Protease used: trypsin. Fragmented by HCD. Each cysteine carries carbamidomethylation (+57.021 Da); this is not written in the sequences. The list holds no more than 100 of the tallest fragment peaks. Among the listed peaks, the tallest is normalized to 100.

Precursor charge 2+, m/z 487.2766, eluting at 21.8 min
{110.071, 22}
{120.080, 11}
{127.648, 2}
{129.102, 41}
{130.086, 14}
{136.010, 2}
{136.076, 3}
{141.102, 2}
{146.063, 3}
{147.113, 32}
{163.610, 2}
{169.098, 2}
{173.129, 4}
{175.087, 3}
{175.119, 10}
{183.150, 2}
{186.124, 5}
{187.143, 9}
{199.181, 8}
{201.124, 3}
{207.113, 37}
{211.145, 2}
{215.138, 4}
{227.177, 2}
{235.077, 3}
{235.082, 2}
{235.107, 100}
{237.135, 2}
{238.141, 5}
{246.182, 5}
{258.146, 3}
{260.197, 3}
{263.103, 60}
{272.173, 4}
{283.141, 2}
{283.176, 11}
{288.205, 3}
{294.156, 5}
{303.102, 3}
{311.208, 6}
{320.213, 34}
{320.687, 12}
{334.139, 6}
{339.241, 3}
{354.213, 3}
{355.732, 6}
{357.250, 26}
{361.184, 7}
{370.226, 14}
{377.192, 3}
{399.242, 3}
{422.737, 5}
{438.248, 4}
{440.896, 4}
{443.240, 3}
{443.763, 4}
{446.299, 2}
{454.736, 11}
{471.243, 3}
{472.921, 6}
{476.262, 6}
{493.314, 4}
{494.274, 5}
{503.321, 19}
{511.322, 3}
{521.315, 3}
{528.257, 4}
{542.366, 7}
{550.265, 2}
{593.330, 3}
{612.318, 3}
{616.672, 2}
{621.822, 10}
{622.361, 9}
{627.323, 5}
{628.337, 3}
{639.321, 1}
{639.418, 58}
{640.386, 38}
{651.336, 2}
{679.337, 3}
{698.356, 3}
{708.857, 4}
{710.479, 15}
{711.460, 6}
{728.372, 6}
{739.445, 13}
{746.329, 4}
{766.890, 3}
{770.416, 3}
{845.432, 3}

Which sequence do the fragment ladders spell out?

The 2+ precursor ion, m/z 487.2766, has neutral mass 972.539 Da.

For the y series, read from the C-terminus and start from water plus a proton (19.018):
y1 147.113: +128.095 = K
y2 246.182: +99.069 = V
y4 446.299: +200.117 = a gap (could be L/I + S, or T + V, in either order)
y5 503.321: +57.022 = G
y6 640.386: +137.065 = H
y7 739.445: +99.059 = V
Subtracting the last y ion from MH+: 234.10 = a gap (could be A + Y, or F + S, or H + P, in either order)

Reading from the N-terminal end, the b series starts at a proton (1.007):
b2 235.107: +234.100 = a gap (could be A + Y, or F + S, or H + P, in either order)
b4 471.243: +236.136 = a gap (could be H + V, in either order)
b5 528.257: +57.014 = G
b6 627.323: +99.066 = V
b7 728.372: +101.049 = T
Whole peptide (MH+, less water) minus the last b ion: 227.16 = a gap (could be K + V, in either order)

Reading, N- to C-terminus: {234.100}VHGVTVK (unresolved stretches are given as masses).

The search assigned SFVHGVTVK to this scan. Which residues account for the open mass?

SF weighs 234.100, for the gap of 234.100.
The whole peptide comes to 972.539 Da, against 972.539 measured.

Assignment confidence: almost certain
Matched peaks: imm. H = 110.071, imm. F = 120.080, y1-H2O = 129.102, y1-NH3 = 130.086, y1 = 147.113, int(VT-CO) = 173.129, int(VT) = 201.124, a2 = 207.113, y4-NH3^2 = 215.138, b2 = 235.107, int(VH) = 237.135, y2 = 246.182, int(GVT) = 258.146, int(VHG) = 294.156, y6^2 = 320.687, y7^2 = 370.226, a4 = 443.240, y8^2 = 443.763, y4 = 446.299, b4 = 471.243, y5 = 503.321, b5 = 528.257, y6-H2O = 622.361, b6 = 627.323, y6 = 640.386, b7 = 728.372, y7 = 739.445